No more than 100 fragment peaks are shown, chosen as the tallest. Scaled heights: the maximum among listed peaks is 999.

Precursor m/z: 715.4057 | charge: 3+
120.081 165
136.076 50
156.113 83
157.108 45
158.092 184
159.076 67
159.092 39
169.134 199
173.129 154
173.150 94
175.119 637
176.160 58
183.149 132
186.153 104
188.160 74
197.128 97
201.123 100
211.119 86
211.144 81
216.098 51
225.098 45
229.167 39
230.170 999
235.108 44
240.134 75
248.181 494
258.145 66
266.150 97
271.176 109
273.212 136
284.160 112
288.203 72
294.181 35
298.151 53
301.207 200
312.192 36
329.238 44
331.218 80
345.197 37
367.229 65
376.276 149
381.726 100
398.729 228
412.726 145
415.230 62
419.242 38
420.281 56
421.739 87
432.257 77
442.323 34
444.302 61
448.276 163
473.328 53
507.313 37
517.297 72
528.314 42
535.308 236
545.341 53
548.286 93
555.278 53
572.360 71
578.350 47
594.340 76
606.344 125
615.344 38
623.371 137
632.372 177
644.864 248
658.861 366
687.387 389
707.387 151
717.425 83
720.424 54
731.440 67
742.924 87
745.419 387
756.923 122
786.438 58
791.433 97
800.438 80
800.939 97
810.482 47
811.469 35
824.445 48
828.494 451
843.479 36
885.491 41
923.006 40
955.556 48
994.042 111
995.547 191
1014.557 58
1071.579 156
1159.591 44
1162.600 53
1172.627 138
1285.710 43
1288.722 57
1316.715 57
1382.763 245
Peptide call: (+229.16)-AFSARPLTGGEPVSLGSLR
ID confidence: secure, 99%
Formula: C92[13C]4H159N26[15N]O28 | Calculated monoisotopic mass: 2143.1952 Da | Error: +0.0 ppm | Bond coverage: 18 of 18 | Protein match: Glutathione peroxidase 1 (Gpx1, P11352) | Location: 16-34 | Taxon: Mus musculus | Peptide ends: one end was not made by the enzyme | Order not shown by the fragments: none
Labelled peaks: {"whole tag": 230.170, "y1": 175.119, "y8": 828.494, "b5-NH3": 745.419, "b11 2+": 658.861, "y14": 1382.763, "b3": 535.308, "b1": 301.207, "internal PV-CO": 169.134, "y1-NH3": 158.092, "y6": 632.372, "F immonium": 120.081, "b2": 448.276, "y11": 1071.579, "internal SL-CO": 173.129, "b12 2+": 707.387, "y12": 1172.627, "a1": 273.212, "internal PL-CO": 183.149, "b4": 606.344, "b13 2+": 756.923, "internal PVS": 284.160, "y2-NH3": 271.176, "internal SL": 201.123, "b5 2+": 381.726, "internal PV": 197.128, "b14 2+ isotope": 800.939, "b14-H2O 2+": 791.433, "internal PVS-H2O": 266.150, "b6-NH3 2+": 421.739, "internal PL": 211.144, "b14 2+": 800.438, "y4": 432.257, "b10 2+": 594.340, "internal SLG-H2O": 240.134, "y2": 288.203, "b3-H2O": 517.297, "y7": 731.440, "internal SA": 159.076, "internal SLG": 258.145, "y4-NH3": 415.230, "y10": 1014.557, "a11": 1288.722, "b11": 1316.715, "a2": 420.281, "y5": 545.341, "internal PLTGGE": 555.278, "internal TGG": 216.098, "b7-NH3": 955.556, "y8-H2O": 810.482, "a4": 578.350, "y1-H2O": 157.108, "internal FS": 235.108, "y13": 1285.710, "y5-NH3": 528.314, "b16 2+": 885.491, "y6-NH3": 615.344, "a3": 507.313, "internal PLT": 312.192, "internal PLT-H2O": 294.181, "y8-NH3": 811.469}

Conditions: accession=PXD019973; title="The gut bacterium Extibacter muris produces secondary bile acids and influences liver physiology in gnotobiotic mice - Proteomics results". Sampled organism(s): Mus musculus. Digestion was done with trypsin. Spectrometer: Q Exactive HF.